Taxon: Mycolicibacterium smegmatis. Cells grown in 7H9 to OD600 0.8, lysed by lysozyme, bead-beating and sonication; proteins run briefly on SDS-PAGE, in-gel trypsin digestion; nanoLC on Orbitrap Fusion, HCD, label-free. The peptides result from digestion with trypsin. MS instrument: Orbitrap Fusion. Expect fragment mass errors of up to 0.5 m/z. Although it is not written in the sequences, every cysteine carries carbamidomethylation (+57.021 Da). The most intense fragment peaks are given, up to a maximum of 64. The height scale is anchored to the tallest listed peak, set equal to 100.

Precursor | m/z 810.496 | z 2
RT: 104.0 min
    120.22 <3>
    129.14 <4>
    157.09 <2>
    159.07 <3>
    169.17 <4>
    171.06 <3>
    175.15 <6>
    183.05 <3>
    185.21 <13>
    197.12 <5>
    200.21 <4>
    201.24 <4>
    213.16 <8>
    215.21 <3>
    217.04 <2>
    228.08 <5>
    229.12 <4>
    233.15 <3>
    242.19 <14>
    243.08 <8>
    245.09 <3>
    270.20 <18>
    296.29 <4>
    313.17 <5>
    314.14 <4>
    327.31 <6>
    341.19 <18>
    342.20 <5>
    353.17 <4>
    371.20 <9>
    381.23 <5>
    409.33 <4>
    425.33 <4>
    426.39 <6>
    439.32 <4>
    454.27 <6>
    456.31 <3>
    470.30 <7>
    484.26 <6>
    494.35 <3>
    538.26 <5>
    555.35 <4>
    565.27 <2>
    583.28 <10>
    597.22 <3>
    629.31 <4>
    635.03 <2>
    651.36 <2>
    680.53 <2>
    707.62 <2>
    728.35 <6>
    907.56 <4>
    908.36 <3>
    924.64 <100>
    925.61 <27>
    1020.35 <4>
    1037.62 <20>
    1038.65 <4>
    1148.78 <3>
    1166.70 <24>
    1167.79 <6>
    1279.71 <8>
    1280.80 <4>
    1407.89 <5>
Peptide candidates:
* VLGAIEIPVVAQALAR, confident
Mods: none | Calculated mass: 1618.9770 Da | Bonds covered: 9 of 15 | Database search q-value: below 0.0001 | Species: Mycolicibacterium smegmatis | Neutral mass: 1618.977 Da | Order taken from the database: V1-L2, P8-V9, A11-A15
Peak identities: {"157.09": "y1-H2O", "175.15": "y1", "185.21": "a2", "213.16": "b2", "228.08": "y2-H2O", "242.19": "a3", "270.20": "b3", "313.17": "a4", "341.19": "b4", "426.39": "a5", "454.27": "b5", "555.35": "a6", "565.27": "b6-H2O", "583.28": "b6", "629.31": "y6", "728.35": "y7", "907.56": "y9-NH3", "924.64": "y9", "925.61": "y9 isotope", "1037.62": "y10", "1038.65": "y10 isotope", "1166.70": "y11", "1167.79": "y11 isotope", "1279.71": "y12", "1280.80": "y12 isotope", "1407.89": "y14"}